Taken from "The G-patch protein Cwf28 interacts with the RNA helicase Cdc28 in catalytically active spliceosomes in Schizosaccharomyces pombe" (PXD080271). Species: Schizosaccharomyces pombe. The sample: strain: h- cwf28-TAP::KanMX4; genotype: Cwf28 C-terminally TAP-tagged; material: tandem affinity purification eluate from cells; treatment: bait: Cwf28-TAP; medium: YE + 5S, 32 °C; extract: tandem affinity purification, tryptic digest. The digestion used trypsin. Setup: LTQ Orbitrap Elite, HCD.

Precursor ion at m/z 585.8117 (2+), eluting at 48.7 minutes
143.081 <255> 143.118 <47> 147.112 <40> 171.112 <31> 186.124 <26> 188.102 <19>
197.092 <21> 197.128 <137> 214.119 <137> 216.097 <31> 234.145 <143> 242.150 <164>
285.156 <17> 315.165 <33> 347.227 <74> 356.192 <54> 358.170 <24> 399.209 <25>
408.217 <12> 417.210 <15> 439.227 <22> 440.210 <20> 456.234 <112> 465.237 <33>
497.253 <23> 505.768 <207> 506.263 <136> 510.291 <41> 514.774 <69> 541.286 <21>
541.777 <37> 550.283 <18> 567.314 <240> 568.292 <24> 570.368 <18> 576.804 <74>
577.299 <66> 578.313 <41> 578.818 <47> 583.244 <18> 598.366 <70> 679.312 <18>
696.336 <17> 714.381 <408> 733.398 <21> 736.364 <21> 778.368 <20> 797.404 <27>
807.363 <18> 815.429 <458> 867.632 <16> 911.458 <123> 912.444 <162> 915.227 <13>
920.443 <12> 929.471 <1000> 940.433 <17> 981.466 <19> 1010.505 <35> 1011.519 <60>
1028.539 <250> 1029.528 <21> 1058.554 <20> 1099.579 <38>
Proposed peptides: {"AAVNTFGYISK": "99%"}
Chemical formula: C54H83N13O16 | Matched intensity: 87% | Protein: U2 snRNP component prp10 (prp10, Q10178) | Location: 977-987 | Neutral mass: 1169.609 Da | Order not shown by the fragments: none
Labelled peaks: 929.471 -> y8 | 815.429 -> y7 | 714.381 -> y6 | 143.081 -> b2 | 1028.539 -> y9 | 567.314 -> y5 | 505.768 -> y9-H2O++ | 242.150 -> b3 | 912.444 -> y8-NH3 | 234.145 -> y2 | 214.119 -> internal VN | 506.263 -> y9-NH3++ | 911.458 -> y8-H2O | 456.234 -> y8-H2O++ | 576.804 -> precursor-H2O++ | 347.227 -> y3 | 514.774 -> y9++ | 577.299 -> precursor-NH3++ | 1011.519 -> y9-NH3 | 356.192 -> b4 | 143.118 -> internal AV-CO | 510.291 -> y4 | 147.112 -> y1 | 1099.579 -> y10 | 541.777 -> y10-NH3++ | 465.237 -> y8++ | 315.165 -> internal VNT | 171.112 -> internal AV | 216.097 -> internal NT | 186.124 -> internal VN-CO | 399.209 -> y7-H2O++ | 439.227 -> b5-H2O | 541.286 -> y10-H2O++ | 440.210 -> b5-NH3 | 188.102 -> internal NT-CO | 807.363 -> b8-NH3 | 285.156 -> internal AVN | 408.217 -> y7++ | 920.443 -> b9-NH3